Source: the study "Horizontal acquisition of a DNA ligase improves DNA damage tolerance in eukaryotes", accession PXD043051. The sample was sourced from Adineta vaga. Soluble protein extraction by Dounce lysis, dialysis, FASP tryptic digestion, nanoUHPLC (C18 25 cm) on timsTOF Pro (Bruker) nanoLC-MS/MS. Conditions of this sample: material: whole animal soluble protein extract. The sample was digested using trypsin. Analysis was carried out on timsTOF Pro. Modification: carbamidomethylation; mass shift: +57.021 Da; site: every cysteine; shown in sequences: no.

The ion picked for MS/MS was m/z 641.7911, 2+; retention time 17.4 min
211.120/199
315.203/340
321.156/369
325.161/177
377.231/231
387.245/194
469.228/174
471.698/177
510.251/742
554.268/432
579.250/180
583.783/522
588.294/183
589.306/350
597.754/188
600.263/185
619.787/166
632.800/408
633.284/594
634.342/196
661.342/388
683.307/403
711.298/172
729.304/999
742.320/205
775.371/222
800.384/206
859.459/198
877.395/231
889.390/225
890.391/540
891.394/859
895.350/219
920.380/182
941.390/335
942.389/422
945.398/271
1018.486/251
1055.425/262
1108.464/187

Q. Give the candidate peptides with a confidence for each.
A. ARNPDEMMYR (99%)

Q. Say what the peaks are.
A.
| m/z | ion |
|---|---|
| 469.228 | y3 |
| 600.263 | y4 |
| 729.304 | y5 |
| 941.390 | y7 |
| 1055.425 | y8 |
| 554.268 | b5 |
| 683.307 | b6 |
| 945.398 | b8 |
| 1108.464 | b9 |
| 321.156 | y2-NH3 |
| 711.298 | y5-H2O |
| 597.754 | y9-NH3++ |
| 211.120 | b2-NH3 |
| 325.161 | b3-NH3 |
| 633.284 | prec-NH3++ |

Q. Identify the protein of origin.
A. tRNA (guanine(10)-N(2))-methyltransferase TRMT11 (EDS130_LOCUS9983, A0A814D3Z7, Adineta ricciae), residues 887 to 896 (other genes whose proteins hold it: 2).